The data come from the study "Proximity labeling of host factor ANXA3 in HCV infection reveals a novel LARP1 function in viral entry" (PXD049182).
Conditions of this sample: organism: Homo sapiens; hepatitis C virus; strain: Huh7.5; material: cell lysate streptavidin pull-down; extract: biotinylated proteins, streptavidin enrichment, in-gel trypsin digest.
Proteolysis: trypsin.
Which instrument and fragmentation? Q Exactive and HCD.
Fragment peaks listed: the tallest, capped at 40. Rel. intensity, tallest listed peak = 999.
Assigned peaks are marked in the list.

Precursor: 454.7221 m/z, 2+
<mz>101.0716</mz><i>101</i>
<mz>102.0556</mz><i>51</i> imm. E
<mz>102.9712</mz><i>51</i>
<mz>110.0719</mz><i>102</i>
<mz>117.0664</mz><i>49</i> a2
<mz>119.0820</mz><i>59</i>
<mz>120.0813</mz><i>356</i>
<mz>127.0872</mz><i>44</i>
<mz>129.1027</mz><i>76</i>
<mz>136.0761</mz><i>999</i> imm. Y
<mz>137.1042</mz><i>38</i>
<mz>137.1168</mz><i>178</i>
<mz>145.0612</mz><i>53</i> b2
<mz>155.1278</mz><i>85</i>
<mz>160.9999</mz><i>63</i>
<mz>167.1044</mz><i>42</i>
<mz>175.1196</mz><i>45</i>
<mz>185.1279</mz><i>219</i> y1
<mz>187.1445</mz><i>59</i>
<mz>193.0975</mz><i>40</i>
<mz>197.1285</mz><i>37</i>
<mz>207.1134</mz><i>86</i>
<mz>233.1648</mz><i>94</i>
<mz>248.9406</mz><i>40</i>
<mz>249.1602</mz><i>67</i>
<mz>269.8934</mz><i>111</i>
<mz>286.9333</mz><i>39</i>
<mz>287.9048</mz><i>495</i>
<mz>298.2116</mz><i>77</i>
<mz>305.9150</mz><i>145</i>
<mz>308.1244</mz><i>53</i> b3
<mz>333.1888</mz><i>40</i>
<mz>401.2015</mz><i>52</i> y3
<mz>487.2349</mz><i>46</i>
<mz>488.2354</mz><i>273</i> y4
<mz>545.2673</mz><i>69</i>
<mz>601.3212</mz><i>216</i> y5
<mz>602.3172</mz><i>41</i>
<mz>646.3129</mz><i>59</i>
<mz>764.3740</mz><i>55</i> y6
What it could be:
- SGYLSSER[+10.0083]: 99%
PTMs: a heavy SILAC label on R8; Formula: C31[13C]6H59N7[15N]4O15; Matched intensity: 42%; Bonds covered: 5 of 7; Protein match: Ezrin (EZR, P15311); Location: 144-151